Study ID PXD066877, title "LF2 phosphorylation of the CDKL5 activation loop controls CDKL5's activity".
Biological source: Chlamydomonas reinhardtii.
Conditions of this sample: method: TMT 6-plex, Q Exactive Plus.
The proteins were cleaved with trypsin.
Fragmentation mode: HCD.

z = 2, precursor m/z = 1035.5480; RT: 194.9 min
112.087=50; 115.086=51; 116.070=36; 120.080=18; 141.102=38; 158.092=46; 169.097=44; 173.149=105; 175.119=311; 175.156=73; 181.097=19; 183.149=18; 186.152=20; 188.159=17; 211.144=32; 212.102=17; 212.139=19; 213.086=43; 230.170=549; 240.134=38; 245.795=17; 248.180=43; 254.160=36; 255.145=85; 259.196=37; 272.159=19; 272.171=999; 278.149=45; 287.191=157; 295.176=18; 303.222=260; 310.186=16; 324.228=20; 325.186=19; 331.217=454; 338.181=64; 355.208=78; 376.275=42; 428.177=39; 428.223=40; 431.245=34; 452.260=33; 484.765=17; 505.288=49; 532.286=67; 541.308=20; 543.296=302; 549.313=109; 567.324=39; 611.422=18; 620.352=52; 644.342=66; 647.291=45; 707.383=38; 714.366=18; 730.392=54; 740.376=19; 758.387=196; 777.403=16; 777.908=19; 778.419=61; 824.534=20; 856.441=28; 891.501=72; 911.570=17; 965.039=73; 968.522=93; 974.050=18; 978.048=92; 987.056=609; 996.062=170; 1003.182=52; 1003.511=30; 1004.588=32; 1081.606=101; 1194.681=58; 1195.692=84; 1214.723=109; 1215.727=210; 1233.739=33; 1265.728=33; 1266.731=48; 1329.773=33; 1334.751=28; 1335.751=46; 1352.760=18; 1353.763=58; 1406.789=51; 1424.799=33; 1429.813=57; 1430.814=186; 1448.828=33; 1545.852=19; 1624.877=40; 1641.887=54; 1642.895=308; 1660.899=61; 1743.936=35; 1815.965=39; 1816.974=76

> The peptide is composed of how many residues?
Residues: 17.

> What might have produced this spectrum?
  [TMT6plex]-TPDTNPLLLASAPPT[Phospho]PR | confident

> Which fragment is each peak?
R-NH3 immonium at 112.087 | int(AP-CO) at 141.102 | y1-NH3 at 158.092 | int(AP) at 169.097 | y1 at 175.119 | int(PL-CO) at 183.149 | int(PL) at 211.144 | int(NP) at 212.102 | int(PD) at 213.086 | cleaved tag at 230.170 | y2-H2O at 254.160 | y2-NH3 at 255.145 | int(LAS) at 272.159 | y2 at 272.171 | a1 at 303.222 | int(PLL) at 324.228 | int(NPL) at 325.186 | b1 at 331.217 | y3-H3PO4 at 355.208 | int(PDTN) at 428.177 | y4-H3PO4 at 452.260 | b3 at 543.296 | y5-H3PO4 at 549.313 | y6-H3PO4 at 620.352 | b4 at 644.342 | y5 at 647.291 | y7-H3PO4 at 707.383 | a5 at 730.392 | b5-H2O at 740.376 | b5 at 758.387 | y8-H3PO4 at 778.419 | y9-H3PO4 at 891.501 | b7 at 968.522 | y10-H3PO4 at 1004.588 | b8 at 1081.606 | b9 at 1194.681 | b9 13C at 1195.692 | y12-H3PO4 at 1214.723 | b10 at 1265.728 | b10 13C at 1266.731 | b11-H2O at 1334.751 | b11 at 1352.760 | y14-H3PO4 at 1429.813 | y16-H3PO4 at 1641.887

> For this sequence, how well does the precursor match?
Using the theoretical m/z of 1035.5453, one obtains an error of +2.6 ppm.

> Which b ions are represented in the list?
b1, b3, b4, b5, b7, b8, b9, b10 and b11.

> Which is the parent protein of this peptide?
EF-hand domain-containing protein (CHLRE_16g652400v5, A0A2K3CSY2), residues 1704 to 1720.

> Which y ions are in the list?
y1, y2 and y5.